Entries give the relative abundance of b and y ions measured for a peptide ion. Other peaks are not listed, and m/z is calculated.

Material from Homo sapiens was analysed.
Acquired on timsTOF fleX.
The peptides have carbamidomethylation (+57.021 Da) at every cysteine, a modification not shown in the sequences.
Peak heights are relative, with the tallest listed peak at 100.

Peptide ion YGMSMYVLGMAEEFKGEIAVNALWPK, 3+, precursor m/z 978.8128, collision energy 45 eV
733.268 59 b6
865.959 9 y15++
869.388 16 b15++
898.515 54 y8
901.478 59 y16++
945.421 31 b8
995.509 100 y18++
1002.442 21 b9
1011.599 43 y9
1052.051 19 y19++
1101.585 60 y20++
1183.117 65 y21++

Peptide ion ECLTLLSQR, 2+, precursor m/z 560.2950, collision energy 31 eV
504.212 31 b4
616.378 47 y5
617.296 72 b5
717.425 17 y6
730.380 17 b6
830.509 100 y7
990.540 36 y8

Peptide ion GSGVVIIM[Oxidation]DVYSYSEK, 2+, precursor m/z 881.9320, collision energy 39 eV
776.346 72 y6
875.415 43 y7
888.450 81 b9
987.518 40 b10
990.441 100 y8
1137.477 35 y9

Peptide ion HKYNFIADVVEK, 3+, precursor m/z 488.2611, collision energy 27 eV
690.336 31 b5
773.440 21 y7
989.484 100 b8
1088.552 52 b9
1187.621 60 b10

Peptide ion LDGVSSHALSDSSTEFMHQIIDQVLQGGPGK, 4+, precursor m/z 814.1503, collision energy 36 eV
656.373 29 y7
883.500 21 y9
884.464 35 y16++
948.985 21 y17++
967.484 23 b10
998.527 51 y10
999.509 76 y18++
1015.450 100 b19++
1043.025 84 y19++
1071.992 70 b20++
1082.511 9 b11
1086.541 48 y20++
1111.611 22 y11
1128.534 63 b21++
1169.543 47 b12
1186.047 22 b22++
1187.571 50 y22++

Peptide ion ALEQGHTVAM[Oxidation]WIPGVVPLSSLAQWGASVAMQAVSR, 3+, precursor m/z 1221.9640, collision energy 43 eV
762.393 13 y7
836.426 59 b8
853.440 76 b16++
861.461 13 y8
948.493 72 y9
980.009 100 y19++
1019.530 91 y10
1029.544 62 y20++
1054.499 60 b10
1076.552 56 y11
1102.083 24 b21++
1156.115 70 y23++
1201.630 51 b23++

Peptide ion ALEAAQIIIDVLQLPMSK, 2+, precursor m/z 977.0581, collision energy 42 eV
816.465 69 y7
915.533 14 y8
923.556 35 b9
1030.560 94 y9
1038.583 38 b10
1137.651 58 b11
1143.644 100 y10

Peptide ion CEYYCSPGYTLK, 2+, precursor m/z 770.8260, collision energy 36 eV
765.414 27 y7
776.238 15 b5
863.270 48 b6
925.445 51 y8
1017.344 20 b8
1088.508 100 y9
1180.407 99 b9
1251.571 34 y10